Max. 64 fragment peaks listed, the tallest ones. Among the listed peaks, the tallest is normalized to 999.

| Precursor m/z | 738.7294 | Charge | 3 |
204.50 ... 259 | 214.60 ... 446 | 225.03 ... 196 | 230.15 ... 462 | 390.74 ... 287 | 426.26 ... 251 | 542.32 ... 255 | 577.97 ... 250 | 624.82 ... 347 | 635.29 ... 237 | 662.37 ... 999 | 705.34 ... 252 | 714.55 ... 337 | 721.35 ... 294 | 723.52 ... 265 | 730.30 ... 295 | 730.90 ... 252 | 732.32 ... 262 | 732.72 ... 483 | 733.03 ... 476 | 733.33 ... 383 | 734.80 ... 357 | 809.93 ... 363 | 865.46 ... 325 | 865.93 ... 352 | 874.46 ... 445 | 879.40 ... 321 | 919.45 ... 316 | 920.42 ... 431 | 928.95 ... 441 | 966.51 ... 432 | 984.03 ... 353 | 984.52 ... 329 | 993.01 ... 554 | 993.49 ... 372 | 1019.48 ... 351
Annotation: [(705.34, "y6"), (920.42, "y8 +NT"), (1019.48, "y9 +V"), (624.82, "y11²⁺ +TK"), (928.95, "y17²⁺"), (993.01, "y18²⁺ +K"), (230.15, "b2 +TK"), (390.74, "b7²⁺"), (426.26, "b8²⁺ +A"), (966.51, "b9 +D"), (984.52, "y18-NH3²⁺"), (732.72, "p-H2O³⁺")]
First choice: TKKVSHVADTKVNTKAQETE - 90%
PTMs: none
Formula: C93H160N28O34
Monoisotopic mass: 2213.1652 Da
Mass error: +0.5 ppm
Backbone bonds with an ion: 8 of 19
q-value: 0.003
Source protein: Melanoma-associated antigen D2 (MAGED2, Q9UNF1)
Protein positions: 123-142
Protein's organism: Homo sapiens
Neutral mass: 2213.166 Da
Order not shown by the fragments: T1-K2, V4-V7, T10-K11, N13-T14, K15-E20

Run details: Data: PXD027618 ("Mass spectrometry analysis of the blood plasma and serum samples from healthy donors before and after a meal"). In terms of species, the sample is from Homo sapiens. A protease was not used on the sample before the peptides were measured. Instrument = Q Exactive HF.